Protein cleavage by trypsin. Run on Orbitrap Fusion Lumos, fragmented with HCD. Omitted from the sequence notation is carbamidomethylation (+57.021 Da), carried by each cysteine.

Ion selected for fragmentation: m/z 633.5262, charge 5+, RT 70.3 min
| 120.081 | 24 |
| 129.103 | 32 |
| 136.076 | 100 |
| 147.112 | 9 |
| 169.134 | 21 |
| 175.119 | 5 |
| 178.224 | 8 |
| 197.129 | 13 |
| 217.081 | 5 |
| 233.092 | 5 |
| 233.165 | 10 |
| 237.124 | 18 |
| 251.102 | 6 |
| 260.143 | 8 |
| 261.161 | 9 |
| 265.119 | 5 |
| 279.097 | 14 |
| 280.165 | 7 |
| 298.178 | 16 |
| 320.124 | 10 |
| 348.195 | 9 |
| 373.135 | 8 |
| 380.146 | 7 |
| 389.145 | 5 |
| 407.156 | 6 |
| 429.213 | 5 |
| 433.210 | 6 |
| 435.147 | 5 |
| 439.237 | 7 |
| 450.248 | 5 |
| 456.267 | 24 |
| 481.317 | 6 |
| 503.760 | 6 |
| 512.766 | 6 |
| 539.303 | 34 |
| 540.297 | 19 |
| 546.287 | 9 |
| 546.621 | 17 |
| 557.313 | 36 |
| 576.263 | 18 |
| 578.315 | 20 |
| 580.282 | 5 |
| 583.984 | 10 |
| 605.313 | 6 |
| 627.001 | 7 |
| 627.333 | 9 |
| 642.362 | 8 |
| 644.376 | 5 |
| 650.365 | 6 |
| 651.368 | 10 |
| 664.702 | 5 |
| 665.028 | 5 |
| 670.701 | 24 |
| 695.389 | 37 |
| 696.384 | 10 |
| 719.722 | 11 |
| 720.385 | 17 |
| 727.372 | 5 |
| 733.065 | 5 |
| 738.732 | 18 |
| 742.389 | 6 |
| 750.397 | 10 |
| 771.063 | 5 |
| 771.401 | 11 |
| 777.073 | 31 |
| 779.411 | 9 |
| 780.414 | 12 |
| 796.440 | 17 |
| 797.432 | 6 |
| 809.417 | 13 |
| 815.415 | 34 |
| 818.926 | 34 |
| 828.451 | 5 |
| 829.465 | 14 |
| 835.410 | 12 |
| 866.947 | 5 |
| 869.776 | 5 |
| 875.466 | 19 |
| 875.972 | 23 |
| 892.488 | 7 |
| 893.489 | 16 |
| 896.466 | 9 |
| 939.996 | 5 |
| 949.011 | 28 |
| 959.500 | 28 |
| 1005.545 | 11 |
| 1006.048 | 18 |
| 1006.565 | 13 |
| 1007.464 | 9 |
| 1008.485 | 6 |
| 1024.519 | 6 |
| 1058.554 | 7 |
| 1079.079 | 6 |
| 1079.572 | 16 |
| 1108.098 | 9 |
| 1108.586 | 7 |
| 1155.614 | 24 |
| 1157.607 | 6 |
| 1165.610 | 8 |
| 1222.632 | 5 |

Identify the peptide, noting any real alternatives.
KMPVTYDN[Deamidated]GFLFIHTDKPVYTPHQSVK [90%]

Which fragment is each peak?
147.112 → y1
695.389 → y6
348.195 → y6^2+
796.440 → y7
959.500 → y8
1058.554 → y9
1155.614 → y10
578.315 → y10^2+
642.362 → y11^2+
750.397 → y13^2+
818.926 → y14^2+
546.287 → y14^3+
875.466 → y15^2+
583.984 → y15^3+
949.011 → y16^2+
1005.545 → y17^2+
670.701 → y17^3+
1079.079 → y18^2+
719.722 → y18^3+
738.732 → y19^3+
777.073 → y20^3+
1222.632 → y21^2+
815.415 → y21^3+
869.776 → y22^3+
260.143 → b2
456.267 → b4
557.313 → b5
720.385 → b6
835.410 → b7
1007.464 → b9
129.103 → y1-H2O
779.411 → y7-NH3
866.947 → y15-NH3^2+
939.996 → y16-H2O^2+
439.237 → b4-NH3
539.303 → b5-H2O
169.134 → internal PV-CO
197.129 → internal PV
217.081 → internal TD
233.165 → internal FL-CO
237.124 → internal TY-CO
251.102 → internal YD-CO
261.161 → internal FL
265.119 → internal TY
279.097 → internal YD
280.165 → internal PVT-H2O
298.178 → internal PVT
320.124 → internal N[Deamidated]GF
380.146 → internal TYD
433.210 → internal N[Deamidated]GFL
120.081 → immonium F
136.076 → immonium Y
546.621 → y14^3+ isotope
875.972 → y15^2+ isotope
1006.048 → y17^2+ isotope

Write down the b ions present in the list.
b2, b4, b5, b6, b7 and b9.

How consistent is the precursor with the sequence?
Since the calculated m/z is 633.5242, the error works out to +3.1 ppm.

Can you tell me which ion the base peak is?
mz=136.076; ion=immonium Y; description=the immonium ion of tyrosine